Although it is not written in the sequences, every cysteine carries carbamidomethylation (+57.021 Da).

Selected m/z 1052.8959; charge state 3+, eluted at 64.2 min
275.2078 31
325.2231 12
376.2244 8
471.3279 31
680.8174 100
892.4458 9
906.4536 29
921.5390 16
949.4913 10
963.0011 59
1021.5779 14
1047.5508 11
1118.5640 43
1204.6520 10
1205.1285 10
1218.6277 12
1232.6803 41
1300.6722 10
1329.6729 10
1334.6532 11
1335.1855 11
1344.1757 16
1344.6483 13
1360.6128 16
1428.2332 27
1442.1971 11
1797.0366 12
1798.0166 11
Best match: GYVASDRNRPEDAPIGLIPVDSLYSPVKK - 0.90
Mods: none | Formula: C141H226N38O44 | Calculated mass: 3155.6615 Da | Precursor mass error: +1.4 ppm | Bond coverage: 8 of 28 | Observed mass: 3155.666 Da
What each peak is: y2+ (275.2078), internal PVK (325.2231), y4+ (471.3279), b12++ (680.8174), b17++ (906.4536), y8+ (921.5390), b18++ (963.0011), b21++ (1118.5640), y22++ (1204.6520), b23++ (1218.6277), y11+ (1232.6803), b25-H2O++ (1334.6532), b25-NH3++ (1335.1855), b12+ (1360.6128), y17+ (1797.0366)

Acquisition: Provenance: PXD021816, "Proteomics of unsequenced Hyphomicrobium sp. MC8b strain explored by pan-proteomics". Source organism: Hyphomicrobium sp. MC8b. Sample details: strain: MC8b; material: cells; medium: mineral minimal medium; time: exponential phase; genome: PRJEB40967. Proteins were proteolysed with trypsin. Spectra from Q Exactive HF.